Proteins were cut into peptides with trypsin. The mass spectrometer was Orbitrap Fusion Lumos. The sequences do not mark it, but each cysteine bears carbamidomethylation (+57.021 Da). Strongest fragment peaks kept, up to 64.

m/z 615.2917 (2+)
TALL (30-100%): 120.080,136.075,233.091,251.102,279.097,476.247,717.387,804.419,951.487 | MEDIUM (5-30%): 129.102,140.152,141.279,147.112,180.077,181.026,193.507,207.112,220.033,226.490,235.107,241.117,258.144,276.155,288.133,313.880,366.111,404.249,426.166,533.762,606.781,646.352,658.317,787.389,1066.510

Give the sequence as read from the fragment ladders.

The precursor sits at m/z 615.2917 with charge 2+, so the neutral mass is 1228.569 Da.

The y ladder begins at 19.018 (water plus a proton) and is read from the C-terminus:
y1 147.112: +128.094 = K
y2 276.155: +129.043 = E
y3 404.249: +128.094 = K
y5 646.352: +242.103 = a gap consistent with N + Q
y6 717.387: +71.035 = A
y7 804.419: +87.032 = S
y8 951.487: +147.068 = F
y9 1066.510: +115.023 = D
Between the last y ion and the whole peptide (MH+): 163.07 = Y

b series, read from the N-terminus, starting from a proton (1.007):
b2 279.097: +278.090 = a gap consistent with D + Y, or F + M, or M + M(+15.99)
b3 426.166: +147.069 = F

Combined: YDFSA<gap 242.103>KEK. These steps give only the mass of each gap.

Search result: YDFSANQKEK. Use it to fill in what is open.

The gap of 242.103 is NQ, calculated 242.102.
Whole peptide: calculated 1228.572 Da, measured 1228.569.

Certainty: confident
Fragment ions:
imm(Y)	136.075
y(7)	804.419
b(2)	279.097
y(8)	951.487
imm(F)	120.080
a(2)	251.102
y(6)	717.387
y(8)^2+	476.247
y(9)	1066.510
y(1)-H2O	129.102
y(5)	646.352
FS internal	235.107
FS-CO internal	207.112
y(3)	404.249
y(9)^2+	533.762
precursor-NH3^2+	606.781
y(2)	276.155
y(1)	147.112
y(7)-NH3	787.389
b(3)	426.166
y(2)-H2O	258.144